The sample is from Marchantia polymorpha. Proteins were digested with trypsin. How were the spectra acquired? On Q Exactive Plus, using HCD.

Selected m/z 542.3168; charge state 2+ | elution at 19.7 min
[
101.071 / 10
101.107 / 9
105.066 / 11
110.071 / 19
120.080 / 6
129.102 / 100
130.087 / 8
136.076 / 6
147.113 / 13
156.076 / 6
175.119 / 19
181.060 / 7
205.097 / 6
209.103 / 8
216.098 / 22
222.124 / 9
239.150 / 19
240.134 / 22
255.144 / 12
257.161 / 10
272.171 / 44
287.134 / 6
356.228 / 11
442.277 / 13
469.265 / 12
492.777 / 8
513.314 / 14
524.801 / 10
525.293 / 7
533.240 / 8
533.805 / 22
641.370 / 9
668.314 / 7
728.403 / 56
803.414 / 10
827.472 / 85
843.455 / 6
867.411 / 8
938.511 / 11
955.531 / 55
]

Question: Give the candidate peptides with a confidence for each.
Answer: KQVSQAGLPR, 99%

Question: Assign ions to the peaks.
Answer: {"y1 +R": 175.119, "y2 +P": 272.171, "y4 +GL": 442.277, "y5 +A": 513.314, "y6 +Q": 641.370, "y7 +S": 728.403, "y8 +V": 827.472, "y9 +Q": 955.531, "b2 +KQ": 257.161, "b3 +V": 356.228, "y2-17": 255.144, "y9-17": 938.511, "y9-18(2+)": 469.265, "b2-18": 239.150, "b2-17": 240.134, "a1": 101.107, "parent-17(2+)": 533.805, "int. SQ": 216.098, "int. SQA": 287.134, "imm Q": 101.071}